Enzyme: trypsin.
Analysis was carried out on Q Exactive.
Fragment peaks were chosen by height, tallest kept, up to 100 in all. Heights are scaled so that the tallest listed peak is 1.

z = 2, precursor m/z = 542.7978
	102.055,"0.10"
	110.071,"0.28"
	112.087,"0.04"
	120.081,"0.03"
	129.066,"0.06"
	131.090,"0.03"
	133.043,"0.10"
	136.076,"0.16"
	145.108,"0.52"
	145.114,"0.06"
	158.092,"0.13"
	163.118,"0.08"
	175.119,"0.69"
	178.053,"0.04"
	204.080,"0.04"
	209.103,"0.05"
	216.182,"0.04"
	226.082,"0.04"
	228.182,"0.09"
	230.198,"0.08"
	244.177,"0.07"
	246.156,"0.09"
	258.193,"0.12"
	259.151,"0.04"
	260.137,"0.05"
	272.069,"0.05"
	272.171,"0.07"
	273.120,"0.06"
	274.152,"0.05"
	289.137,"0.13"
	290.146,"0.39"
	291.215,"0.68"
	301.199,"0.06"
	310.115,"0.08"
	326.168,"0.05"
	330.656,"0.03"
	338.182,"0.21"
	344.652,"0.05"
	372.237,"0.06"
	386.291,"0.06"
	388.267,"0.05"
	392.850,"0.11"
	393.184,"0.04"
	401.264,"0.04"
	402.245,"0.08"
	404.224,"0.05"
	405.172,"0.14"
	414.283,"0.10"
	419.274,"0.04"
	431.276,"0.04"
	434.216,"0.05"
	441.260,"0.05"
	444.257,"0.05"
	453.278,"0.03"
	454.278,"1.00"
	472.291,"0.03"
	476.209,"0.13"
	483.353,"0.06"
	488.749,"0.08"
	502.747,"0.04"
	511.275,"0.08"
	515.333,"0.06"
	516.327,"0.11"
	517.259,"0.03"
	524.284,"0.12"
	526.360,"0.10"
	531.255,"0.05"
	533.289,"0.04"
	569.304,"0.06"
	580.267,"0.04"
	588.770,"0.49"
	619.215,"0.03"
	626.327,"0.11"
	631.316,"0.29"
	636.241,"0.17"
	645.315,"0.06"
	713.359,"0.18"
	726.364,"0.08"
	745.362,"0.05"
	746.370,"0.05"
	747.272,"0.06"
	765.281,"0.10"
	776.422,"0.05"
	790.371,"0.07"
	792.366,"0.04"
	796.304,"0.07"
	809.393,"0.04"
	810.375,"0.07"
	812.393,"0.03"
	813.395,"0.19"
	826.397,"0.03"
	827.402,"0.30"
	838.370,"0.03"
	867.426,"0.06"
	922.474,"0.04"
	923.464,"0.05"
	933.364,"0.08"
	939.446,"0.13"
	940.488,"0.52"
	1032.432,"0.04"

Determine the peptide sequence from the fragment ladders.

Charge 2+ and m/z 542.7978 put the neutral mass of the precursor at 1083.581 Da.

y ions read from the C-terminal end; the starting point is water plus a proton (19.018):
y1 291.215: +272.197 = K(+144.10)
y2 454.278: +163.063 = Y
y3 569.304: +115.026 = D
y4 626.327: +57.023 = G
y5 713.359: +87.032 = S
y6 827.402: +114.043 = N
Last y ion to whole peptide (MH+): 257.19 = L/I with the terminal +144.10

b ladder (N-terminus first), start = proton (1.007):
b1 258.193: +257.186 = L/I with the terminal +144.10
b2 372.237: +114.044 = N
b 631.316: +259.079 = residues not identified by this step
The gap from the last b ion to the whole peptide (MH+, less water) is 435.26, which corresponds to tentatively K(+144.10) + Y, order unknown

Record: peptide [iTRAQ4plex]-LNSGDYK[iTRAQ4plex], matched; mass 1083.580 Da, calculated. Telling L from I takes more than these masses.

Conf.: 0.99
Peak annotations:
  136.076 immonium Y
  145.108 tag ion
  230.198 a(1)
  258.193 b(1)
  291.215 y(1)
  372.237 b(2)
  431.276 a(3)
  441.260 b(3)-H2O
  454.278 y(2)
  569.304 y(3)
  626.327 y(4)
  631.316 b(5)
  713.359 y(5)
  809.393 y(6)-H2O
  810.375 y(6)-NH3
  827.402 y(6)